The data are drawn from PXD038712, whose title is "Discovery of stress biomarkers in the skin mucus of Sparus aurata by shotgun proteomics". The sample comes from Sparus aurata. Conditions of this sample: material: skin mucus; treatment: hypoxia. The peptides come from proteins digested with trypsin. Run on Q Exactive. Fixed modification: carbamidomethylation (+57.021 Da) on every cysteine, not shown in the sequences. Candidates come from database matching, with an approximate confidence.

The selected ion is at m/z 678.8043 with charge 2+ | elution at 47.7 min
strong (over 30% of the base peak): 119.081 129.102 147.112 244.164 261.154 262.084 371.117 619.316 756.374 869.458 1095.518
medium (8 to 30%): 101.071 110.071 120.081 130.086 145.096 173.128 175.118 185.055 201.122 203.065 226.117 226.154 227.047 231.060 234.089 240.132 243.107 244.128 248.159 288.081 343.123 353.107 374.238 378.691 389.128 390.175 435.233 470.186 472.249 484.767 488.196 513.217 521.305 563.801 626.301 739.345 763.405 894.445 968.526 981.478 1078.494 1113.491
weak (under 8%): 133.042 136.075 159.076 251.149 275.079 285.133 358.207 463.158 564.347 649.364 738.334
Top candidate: TCNSMNQFINK - 99%
Mods: only the fixed ones
Intensity explained: 36%
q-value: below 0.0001
Observed mass: 1355.594 Da
Stretches of unproven order: T1-C2
Identified fragments: y1 = 147.11; y2 = 261.15; y3 = 374.24; y4 = 521.31; y5 = 649.36; y6 = 763.41; y7 = 894.45; y8 = 981.48; y9 = 1095.52; b2 = 262.08; b4 = 463.16; y1-18 = 129.10; y1-17 = 130.09; y2-17 = 244.13; y9-17 = 1078.49; a2 = 234.09; internal-NQF = 390.18; imm. Q = 101.07; imm. F = 120.08; imm. C(cam) = 133.04